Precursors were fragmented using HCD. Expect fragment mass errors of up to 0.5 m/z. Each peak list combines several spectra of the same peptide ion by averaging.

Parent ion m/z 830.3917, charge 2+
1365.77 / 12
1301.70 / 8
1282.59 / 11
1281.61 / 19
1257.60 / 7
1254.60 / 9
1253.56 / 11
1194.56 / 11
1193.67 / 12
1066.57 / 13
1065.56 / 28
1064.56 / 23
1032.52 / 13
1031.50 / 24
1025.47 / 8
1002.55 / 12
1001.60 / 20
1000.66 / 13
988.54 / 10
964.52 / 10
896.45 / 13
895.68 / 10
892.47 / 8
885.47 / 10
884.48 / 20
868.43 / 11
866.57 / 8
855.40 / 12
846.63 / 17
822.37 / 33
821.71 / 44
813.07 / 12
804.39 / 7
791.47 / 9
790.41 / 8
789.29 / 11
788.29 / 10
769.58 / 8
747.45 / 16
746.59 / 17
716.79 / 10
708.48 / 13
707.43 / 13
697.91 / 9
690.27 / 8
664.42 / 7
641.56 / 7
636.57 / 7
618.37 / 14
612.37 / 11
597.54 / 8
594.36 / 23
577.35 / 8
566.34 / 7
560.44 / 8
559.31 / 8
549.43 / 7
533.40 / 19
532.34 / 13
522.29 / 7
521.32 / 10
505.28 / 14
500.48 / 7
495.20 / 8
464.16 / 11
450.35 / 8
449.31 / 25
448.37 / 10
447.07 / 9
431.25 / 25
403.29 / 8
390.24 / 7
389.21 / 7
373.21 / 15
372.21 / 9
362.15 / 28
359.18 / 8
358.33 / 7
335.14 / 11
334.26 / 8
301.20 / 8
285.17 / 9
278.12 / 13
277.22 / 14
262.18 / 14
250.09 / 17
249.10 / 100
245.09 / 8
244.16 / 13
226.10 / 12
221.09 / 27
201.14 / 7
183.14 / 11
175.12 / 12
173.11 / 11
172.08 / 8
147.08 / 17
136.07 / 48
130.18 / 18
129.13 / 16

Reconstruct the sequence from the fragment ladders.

The precursor, m/z 830.3917 with charge state 2+, has neutral mass 1658.769 Da.

From a start of water plus a proton (19.018), the y ions read from the C-terminal end:
y1 147.08: +128.06 = K/Q
y2 262.18: +115.10 = D
y3 390.24: +128.06 = K/Q
y4 505.28: +115.04 = D
y5 618.37: +113.09 = L/I
y7 884.48: +266.11 = possibly C + Y, or E + H
y8 1031.50: +147.02 = F
y9 1194.56: +163.06 = Y
y10 1281.61: +87.05 = S
Remaining mass between the last y ion and MH+: 378.17 = a gap, not read here

Partial sequence: [378.17 Da]SYF[266.11 Da]LD(K/Q)D(K/Q). Mass does not tell L from I, so L stands for either.

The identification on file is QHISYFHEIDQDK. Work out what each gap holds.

378.17 = QHI (calculated 378.202)
266.11 = HE (calculated 266.102)
The whole peptide comes to 1658.769 Da, against 1658.769 measured.

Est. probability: 99%
Matched peaks: 129.13 y1-H2O | 136.07 immonium Y | 147.08 y1 | 244.16 y2-H2O | 249.10 b2-NH3 | 262.18 y2 | 362.15 b3-NH3 | 372.21 y3-H2O | 373.21 y3-NH3 | 390.24 y3 | 449.31 b4-NH3 | 450.35 b4-NH3 iso1 | 505.28 y4 | 612.37 b5-NH3 | 618.37 y5 | 641.56 y10 2+ | 697.91 y11 2+ | 821.71 parent-H2O 2+ | 822.37 parent-NH3 2+ | 866.57 y7-H2O | 884.48 y7 | 885.47 y7 iso1 | 896.45 b7-NH3 | 1025.47 b8-NH3 | 1031.50 y8 | 1032.52 y8 iso1 | 1194.56 y9 | 1253.56 b10-NH3 | 1254.60 b10-NH3 iso1 | 1281.61 y10 | 1282.59 y10 iso1